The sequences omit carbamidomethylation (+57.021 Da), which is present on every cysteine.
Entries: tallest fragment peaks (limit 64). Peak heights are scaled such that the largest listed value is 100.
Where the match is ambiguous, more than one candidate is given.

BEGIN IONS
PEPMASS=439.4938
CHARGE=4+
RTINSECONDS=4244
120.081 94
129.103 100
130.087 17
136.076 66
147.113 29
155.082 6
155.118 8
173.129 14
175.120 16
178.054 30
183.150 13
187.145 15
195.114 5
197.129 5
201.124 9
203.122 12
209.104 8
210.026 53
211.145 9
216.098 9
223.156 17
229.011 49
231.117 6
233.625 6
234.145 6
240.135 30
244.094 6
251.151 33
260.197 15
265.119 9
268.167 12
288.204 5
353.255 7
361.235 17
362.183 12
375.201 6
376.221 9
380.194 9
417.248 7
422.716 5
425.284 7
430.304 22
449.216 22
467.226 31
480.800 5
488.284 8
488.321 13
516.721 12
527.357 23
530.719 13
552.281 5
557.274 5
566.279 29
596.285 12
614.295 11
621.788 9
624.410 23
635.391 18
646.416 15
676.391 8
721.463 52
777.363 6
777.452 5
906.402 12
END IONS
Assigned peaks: y1 147.113, y2 260.197, y3++ 187.145, y4 430.304, y5 527.357, y6 624.410, y7 721.463, y7++ 361.235, y8++ 425.284, b2 251.151, b3 380.194, b4 467.226, b5 614.295, b6 777.363, b7 906.402, b9++ 566.279, y1-H2O 129.103, y1-NH3 130.087, y9-H2O++ 480.800, b3-H2O 362.183, b4-H2O 449.216, b5-H2O 596.285, b9-H2O++ 557.274, a2 223.156, int PG 155.082, int PP 195.114, int PGL 268.167, imm(F) 120.081, imm(Y) 136.076
Best hit: HLESFYEKPPPGLIK
Estimated confidence: very high
Other possibilities: none
Modified residues: none | Calculated monoisotopic mass: 1753.9403 Da | Share of listed intensity explained: 62% | Cleavages seen: 13 of 14 | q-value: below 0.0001 | Protein: Retinitis pigmentosa 9 protein (RP9, Q8TA86) | Species: Homo sapiens | Precursor neutral mass: 1753.946 Da | Stretches of unproven order: H1-L2

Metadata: The analysed material came from Homo sapiens. The sample: strain: A375 melanoma cell line; material: cells; extract: streptavidin enrichment of biotinylated proteins. The proteins underwent trypsin digestion. Data were collected with HCD fragmentation on Q Exactive.